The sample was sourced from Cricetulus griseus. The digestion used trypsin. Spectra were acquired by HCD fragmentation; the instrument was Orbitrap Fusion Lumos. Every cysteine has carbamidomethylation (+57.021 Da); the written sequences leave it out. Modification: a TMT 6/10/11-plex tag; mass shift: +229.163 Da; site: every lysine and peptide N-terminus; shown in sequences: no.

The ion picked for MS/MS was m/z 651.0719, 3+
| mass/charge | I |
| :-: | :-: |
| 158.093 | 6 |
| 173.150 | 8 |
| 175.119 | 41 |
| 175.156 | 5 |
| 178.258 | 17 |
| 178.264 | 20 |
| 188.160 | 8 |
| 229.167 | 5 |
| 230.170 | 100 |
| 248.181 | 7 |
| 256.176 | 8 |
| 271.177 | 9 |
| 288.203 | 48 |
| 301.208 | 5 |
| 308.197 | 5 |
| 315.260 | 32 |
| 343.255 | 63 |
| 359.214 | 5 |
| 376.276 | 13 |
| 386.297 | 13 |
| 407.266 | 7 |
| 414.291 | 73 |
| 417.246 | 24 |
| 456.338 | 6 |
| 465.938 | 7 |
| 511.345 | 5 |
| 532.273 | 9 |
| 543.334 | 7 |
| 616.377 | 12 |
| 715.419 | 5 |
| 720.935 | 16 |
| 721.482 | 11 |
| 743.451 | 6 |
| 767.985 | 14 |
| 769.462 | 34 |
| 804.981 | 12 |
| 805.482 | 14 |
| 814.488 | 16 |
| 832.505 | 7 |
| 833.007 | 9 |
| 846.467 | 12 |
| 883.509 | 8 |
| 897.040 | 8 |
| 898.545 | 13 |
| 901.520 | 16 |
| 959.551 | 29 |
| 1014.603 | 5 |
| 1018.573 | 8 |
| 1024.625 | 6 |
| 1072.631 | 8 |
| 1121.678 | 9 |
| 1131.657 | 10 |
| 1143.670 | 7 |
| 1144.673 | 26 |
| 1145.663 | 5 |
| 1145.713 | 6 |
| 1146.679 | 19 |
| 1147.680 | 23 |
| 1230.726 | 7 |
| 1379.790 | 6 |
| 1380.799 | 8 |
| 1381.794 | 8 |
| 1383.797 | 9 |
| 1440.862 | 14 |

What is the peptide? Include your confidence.
1) LAPPLVIKEDEIR [99%]

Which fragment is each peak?
175.12 is y1; 288.20 is y2; 417.25 is y3; 532.27 is y4; 1018.57 is y6; 1131.66 is y7; 1230.73 is y8; 1440.86 is y10; 720.94 is y10^2; 769.46 is y11^2; 804.98 is y12^2; 343.26 is b1; 414.29 is b2; 511.35 is b3; 721.48 is b5; 767.99 is b10^2; 832.51 is b11^2; 158.09 is y1-NH3; 271.18 is y2-NH3; 315.26 is a1; 386.30 is a2; 308.20 is internal PPL; 407.27 is internal PPLV; 715.42 is internal IKED; 230.17 is tag ion; 805.48 is y12^2 13C; 833.01 is b11^2 13C

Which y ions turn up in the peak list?
y1, y2, y3, y4, y6, y7, y8, y10, y11 and y12.

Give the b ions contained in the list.
b1, b2, b3, b5, b10 and b11.